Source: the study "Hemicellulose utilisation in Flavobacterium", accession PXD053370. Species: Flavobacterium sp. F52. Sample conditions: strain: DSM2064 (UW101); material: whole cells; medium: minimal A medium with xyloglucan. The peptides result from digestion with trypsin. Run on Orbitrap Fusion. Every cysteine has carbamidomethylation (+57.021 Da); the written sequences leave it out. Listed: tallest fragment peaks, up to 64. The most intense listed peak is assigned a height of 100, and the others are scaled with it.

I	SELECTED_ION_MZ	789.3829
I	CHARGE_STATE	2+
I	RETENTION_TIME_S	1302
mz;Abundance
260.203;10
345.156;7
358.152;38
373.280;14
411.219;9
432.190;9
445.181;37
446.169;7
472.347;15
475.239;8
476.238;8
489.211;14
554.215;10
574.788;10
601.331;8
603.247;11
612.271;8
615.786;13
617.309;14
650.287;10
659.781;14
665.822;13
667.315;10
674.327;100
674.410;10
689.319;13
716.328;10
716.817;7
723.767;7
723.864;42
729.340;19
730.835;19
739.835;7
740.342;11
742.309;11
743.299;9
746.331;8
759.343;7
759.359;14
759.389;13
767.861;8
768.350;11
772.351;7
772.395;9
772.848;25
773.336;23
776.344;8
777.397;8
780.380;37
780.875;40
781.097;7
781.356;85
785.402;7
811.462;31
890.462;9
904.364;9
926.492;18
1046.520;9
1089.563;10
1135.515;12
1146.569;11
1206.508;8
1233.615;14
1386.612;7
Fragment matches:
y3 +ILK	373.280
y4 +V	472.347
y6 +SD	674.410
y7 +H	811.462
y8 +D	926.492
y9 +Y	1089.563
y10 +G	1146.569
y11 +S	1233.615
y11 2+	617.309
y12 2+ +N	674.327
y13 2+ +V	723.864
b3 +MVN	345.156
b4 +S	432.190
b5 +G	489.211
b8 +YDH	904.364
b11 2+ +SDV	603.247
b12 2+ +I	659.781
b13 2+ +L	716.328
y12-NH3 2+	665.822
prec-H2O 2+	780.380
prec-NH3 2+	780.875
Best hit: MVNSGYDHSDVILK [0.99]
Formula: C68H108N18O23S
Theoretical neutral mass: 1576.7555 Da
Precursor error: -2.7 ppm
Matched intensity: 43%
Cleavages seen: 12 of 13
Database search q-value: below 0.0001
Neutral mass: 1576.751 Da
Stretches of unproven order: S9-D10